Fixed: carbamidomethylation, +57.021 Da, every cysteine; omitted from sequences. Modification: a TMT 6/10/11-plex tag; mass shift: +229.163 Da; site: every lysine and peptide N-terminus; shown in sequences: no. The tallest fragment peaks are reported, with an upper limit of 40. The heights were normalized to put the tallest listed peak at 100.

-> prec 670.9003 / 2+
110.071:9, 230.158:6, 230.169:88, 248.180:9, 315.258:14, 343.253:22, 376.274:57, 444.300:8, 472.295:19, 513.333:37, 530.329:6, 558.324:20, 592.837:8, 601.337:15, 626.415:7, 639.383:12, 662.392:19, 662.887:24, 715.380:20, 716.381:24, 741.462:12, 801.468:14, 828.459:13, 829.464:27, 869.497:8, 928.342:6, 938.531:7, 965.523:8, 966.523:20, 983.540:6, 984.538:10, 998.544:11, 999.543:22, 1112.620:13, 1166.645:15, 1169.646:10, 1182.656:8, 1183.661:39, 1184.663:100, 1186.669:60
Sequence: LEENLHK
ID confidence: confident
Close rivals: none found
Elemental formula: C54[13C]8H103N13[15N]2O17
Theoretical neutral mass: 1339.7865 Da
Precursor mass error: -0.4 ppm
Share of listed intensity explained: 40%
Bond coverage: 6 of 6
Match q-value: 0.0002
Protein match: 4-hydroxy-2-oxoglutarate aldolase, mitochondrial (HOGA1, A0ABI7Y803)
Protein positions: 57-63
Neutral mass: 1339.786 Da
Annotation:
| m/z | ion |
|---|---|
| 376.274 | y1 +K |
| 513.333 | y2 +H |
| 626.415 | y3 +L |
| 869.497 | y5 +EN |
| 998.544 | y6 +E |
| 343.253 | b1 +L |
| 472.295 | b2 +E |
| 601.337 | b3 +E |
| 715.380 | b4 +N |
| 828.459 | b5 +L |
| 965.523 | b6 +H |
| 315.258 | a1 |
| 444.300 | a2 |
| 110.071 | H immonium |
| 230.169 | cleaved tag |

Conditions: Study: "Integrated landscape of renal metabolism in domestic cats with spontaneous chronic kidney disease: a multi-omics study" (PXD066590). Sample species: Felis catus. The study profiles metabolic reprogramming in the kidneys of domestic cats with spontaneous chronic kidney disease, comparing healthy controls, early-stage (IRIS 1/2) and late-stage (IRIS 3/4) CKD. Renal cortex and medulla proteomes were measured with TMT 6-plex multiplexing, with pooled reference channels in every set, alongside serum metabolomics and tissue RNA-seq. Conditions of this sample: material: kidney cortex. The digesting enzyme was trypsin. The mass spectrometer used for acquisition was Orbitrap Fusion Lumos.